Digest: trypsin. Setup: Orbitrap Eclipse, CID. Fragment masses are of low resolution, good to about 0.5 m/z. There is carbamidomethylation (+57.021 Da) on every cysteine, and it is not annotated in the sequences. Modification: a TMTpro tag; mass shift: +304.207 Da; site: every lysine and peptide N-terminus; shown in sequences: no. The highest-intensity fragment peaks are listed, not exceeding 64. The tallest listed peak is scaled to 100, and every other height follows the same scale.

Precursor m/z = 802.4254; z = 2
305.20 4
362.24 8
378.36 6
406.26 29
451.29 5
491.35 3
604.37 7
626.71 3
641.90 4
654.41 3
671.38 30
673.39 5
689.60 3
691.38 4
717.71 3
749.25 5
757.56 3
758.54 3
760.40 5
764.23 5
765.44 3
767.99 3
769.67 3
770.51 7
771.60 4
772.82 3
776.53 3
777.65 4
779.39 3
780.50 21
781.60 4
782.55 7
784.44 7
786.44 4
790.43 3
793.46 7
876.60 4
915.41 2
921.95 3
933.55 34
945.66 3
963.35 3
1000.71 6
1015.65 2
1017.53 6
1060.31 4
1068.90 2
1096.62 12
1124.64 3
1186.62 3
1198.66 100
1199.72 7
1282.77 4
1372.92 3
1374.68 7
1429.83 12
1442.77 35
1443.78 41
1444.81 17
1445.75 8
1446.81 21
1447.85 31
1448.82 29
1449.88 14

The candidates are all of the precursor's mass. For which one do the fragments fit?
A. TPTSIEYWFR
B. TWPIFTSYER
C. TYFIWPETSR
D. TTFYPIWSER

Pick A, TPTSIEYWFR.

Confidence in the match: confident, 99%
Interpreted peaks:
- 1198.66: y(9)
- 933.55: b(6)
- 671.38: y(4)
- 406.26: b(1)
- 1096.62: b(7)
- 1429.83: b(9)
- 1199.72: y(9) iso1
- 604.37: b(3)
- 793.46: precursor-H2O++
- 378.36: a(1)
- 673.39: b(4)-H2O
- 691.38: b(4)
- 305.20: y(2)-NH3
- 786.44: b(5)-H2O
- 1282.77: b(8)
- 776.53: a(5)
- 491.35: y(3)-NH3
- 654.41: y(4)-NH3